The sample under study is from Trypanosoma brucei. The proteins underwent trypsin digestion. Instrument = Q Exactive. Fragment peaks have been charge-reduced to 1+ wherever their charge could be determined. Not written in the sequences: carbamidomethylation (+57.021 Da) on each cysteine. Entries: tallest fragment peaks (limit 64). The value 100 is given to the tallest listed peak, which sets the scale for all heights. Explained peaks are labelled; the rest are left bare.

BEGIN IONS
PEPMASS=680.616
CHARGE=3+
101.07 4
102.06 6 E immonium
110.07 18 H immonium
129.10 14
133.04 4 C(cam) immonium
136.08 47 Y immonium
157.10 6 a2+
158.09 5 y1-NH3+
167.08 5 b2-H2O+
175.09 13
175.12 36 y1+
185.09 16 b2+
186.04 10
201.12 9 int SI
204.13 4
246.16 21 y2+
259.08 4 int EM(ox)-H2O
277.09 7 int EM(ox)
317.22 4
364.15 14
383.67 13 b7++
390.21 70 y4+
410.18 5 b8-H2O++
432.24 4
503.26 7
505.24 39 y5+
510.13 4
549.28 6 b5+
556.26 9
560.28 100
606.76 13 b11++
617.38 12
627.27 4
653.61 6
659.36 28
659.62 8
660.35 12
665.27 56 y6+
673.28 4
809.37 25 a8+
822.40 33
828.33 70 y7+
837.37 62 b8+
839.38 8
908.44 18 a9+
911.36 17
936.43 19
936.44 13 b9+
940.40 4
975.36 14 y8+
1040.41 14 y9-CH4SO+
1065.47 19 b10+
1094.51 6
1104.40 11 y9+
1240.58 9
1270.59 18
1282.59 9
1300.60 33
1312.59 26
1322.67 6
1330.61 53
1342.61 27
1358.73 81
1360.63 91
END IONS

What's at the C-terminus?
Arginine, symbol R.

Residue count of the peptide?
The peptide has 18 residues.

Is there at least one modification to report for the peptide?
Yes, list oxidation on M11.

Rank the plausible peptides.
PSINHCGAVEM(ox)YCDGSAR (almost certain, 99%)